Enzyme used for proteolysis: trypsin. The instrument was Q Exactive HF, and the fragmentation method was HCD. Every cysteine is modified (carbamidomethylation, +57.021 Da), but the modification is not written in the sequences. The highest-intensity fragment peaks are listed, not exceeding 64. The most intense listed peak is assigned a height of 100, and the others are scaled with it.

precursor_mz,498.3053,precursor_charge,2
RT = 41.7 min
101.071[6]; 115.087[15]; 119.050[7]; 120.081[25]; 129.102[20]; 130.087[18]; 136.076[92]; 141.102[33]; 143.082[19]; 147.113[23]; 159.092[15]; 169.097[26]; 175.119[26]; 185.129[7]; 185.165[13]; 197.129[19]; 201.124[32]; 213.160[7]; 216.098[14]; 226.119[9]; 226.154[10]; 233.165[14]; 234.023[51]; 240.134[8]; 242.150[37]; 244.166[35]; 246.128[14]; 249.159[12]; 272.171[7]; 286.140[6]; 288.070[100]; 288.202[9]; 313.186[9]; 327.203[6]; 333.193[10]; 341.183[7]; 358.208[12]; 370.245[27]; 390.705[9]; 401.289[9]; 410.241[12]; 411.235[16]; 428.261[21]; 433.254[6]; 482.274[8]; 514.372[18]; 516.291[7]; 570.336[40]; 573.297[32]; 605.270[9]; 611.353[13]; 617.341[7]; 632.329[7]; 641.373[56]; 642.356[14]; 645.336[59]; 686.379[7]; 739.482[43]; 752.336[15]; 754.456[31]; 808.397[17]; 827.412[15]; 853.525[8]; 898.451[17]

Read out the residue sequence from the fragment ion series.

The uncharged mass of the precursor at m/z 498.3053 (2+) is 994.596 Da.

y series | from C-terminus | start H2O + H+ (19.018):
y1 175.119: +156.101 = R
y? 428.261: +253.142 = perhaps P + R (order unknown)
y? 570.336: +142.075 = perhaps A + A
y? 641.373: +71.037 = A
y? 754.456: +113.083 = L/I
y? 853.525: +99.069 = V
What remains between the final y ion and the whole peptide (MH+)? 142.08 = perhaps A + A

The b series is read from the N-terminus and starts from a proton (1.007):
b2 143.082: +142.075 = perhaps A + A
b3 242.150: +99.068 = V

From these steps alone: <gap 142.075>VLA<gap 142.075><gap 253.142>R. I and L are not distinguished.

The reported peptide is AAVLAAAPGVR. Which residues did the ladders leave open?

142.075 = AA (calculated 142.074)
142.075 = AA (calculated 142.074)
253.142 = PGV (calculated 253.143)
Calculated mass 994.592 Da; observed 994.596 Da.

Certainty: 99%
Matched peaks: 115.087 a2 | 143.082 b2 | 175.119 y1 | 226.119 int(APG) | 240.134 int(AAP) | 242.150 b3 | 327.203 int(LAAA) | 411.235 y4-NH3 | 428.261 y4 | 482.274 y5-NH3 | 570.336 y6 | 641.373 y7 | 754.456 y8 | 853.525 y9